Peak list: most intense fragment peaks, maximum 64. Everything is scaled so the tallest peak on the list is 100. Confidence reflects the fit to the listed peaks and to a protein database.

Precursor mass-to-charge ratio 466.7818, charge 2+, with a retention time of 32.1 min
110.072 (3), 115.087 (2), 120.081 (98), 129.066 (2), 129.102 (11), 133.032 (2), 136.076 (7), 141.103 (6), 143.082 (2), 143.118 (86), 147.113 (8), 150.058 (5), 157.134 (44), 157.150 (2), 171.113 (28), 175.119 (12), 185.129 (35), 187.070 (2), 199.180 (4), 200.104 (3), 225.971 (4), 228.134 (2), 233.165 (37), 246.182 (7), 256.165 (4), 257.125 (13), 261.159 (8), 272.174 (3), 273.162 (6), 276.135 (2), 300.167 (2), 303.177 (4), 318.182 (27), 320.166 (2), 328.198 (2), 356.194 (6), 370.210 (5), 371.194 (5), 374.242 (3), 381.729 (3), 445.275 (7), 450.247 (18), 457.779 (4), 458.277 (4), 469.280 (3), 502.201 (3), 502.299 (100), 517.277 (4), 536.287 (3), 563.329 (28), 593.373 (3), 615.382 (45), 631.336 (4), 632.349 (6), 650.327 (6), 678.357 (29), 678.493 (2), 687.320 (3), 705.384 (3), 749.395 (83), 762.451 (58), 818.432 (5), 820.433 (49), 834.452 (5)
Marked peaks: Imm-F = 120.081 | internal-GA = 129.066 | y1-H2O = 129.102 | a2 = 143.118 | y1 = 147.113 | b2 = 171.113 | internal-AQ = 200.104 | internal-QV = 228.134 | internal-IF-CO = 233.165 | y2 = 246.182 | internal-GAQ = 257.125 | internal-IF = 261.159 | b3 = 318.182 | internal-GAQV = 356.194 | internal-IGAQ = 370.210 | y3 = 374.242 | y7^2+ = 381.729 | y4 = 445.275 | p-H2O^2+ = 457.779 | p-H2O^2+ isotope = 458.277 | y5 = 502.299 | y6 = 615.382 | y7 = 762.451
Likeliest peptide: GIFIGAQVK (confidence 99%)
Modifications: none | Bond coverage: 7 of 8 | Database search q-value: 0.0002 | Precursor neutral mass: 931.549 Da | Order not fixed by the main ion series: G1-I2
Probably mixed in: LAADIFQR, charge 2, m/z 467.26; its peaks: y1 = 175.119 | b2 = 185.129 | b3 = 256.165 | y2 = 303.177 | b4 = 371.194 | y3 = 450.247 | y4 = 563.329 | y5 = 678.357 | y6 = 749.395 | y7 = 820.433

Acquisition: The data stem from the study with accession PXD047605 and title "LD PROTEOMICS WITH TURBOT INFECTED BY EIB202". The sample under study is from Scophthalmus maximus. Sample details: material: liver lipid droplets; time: 48 hours post-injection; treatment: PBS injection (control). Cleavage enzyme: trypsin. Which instrument and fragmentation? Q Exactive HF and HCD.